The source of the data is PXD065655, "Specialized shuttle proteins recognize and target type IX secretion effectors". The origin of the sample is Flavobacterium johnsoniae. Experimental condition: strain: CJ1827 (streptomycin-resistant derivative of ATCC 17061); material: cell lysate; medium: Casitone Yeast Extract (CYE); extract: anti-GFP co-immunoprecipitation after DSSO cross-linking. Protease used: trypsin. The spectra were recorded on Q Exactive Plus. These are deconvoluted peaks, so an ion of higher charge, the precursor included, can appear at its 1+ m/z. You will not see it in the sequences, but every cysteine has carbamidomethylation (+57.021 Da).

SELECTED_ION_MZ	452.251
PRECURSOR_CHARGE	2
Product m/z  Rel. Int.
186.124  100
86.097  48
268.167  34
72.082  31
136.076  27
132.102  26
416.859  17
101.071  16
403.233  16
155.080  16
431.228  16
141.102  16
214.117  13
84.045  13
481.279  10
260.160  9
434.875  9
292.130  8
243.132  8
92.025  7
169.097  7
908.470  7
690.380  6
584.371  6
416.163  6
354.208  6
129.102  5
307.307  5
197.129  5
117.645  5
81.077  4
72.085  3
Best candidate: NVPGLYQL - 95%
Theoretical neutral mass: 902.4862 Da
Intensity explained: 77%
Bond coverage: 4 of 7
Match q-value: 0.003
Termini: one end was not made by the enzyme
Residues the ladder does not order: N1-V2, P3-L5
Fragment annotation:
- 132.102: y1
- 260.160: y2
- 690.380: y6
- 214.117: b2
- 481.279: b5
- 243.132: y2-NH3
- 186.124: a2
- 155.080: internal PG
- 197.129: internal VP
- 268.167: internal PGL
- 292.130: internal YQ
- 431.228: internal PGLY
- 72.082: imm V
- 84.045: imm Q-NH3
- 86.097: imm L/I
- 101.071: imm Q
- 136.076: imm Y